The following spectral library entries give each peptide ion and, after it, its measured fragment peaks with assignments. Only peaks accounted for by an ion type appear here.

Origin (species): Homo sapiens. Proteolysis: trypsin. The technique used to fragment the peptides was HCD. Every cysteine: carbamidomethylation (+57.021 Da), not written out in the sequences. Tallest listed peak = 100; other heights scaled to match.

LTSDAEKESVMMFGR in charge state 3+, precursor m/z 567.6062
120.08 50 F immonium
175.12 24 y_1
187.14 72 a_2
197.13 19 b_2-H2O
203.07 21 internal SD
215.14 49 b_2
232.14 15 y_2
274.10 18 internal SDA
379.21 48 y_3
510.25 79 y_4
542.77 23 y_9^2
641.29 100 y_5
642.81 31 y_11^2
700.32 15 y_12^2
740.36 27 y_6
743.84 90 y_13^2
755.33 16 b_14-NH3^2
794.36 64 y_14^2
827.39 70 y_7
956.43 89 y_8
1084.53 33 y_9
Confidence: secure, 99%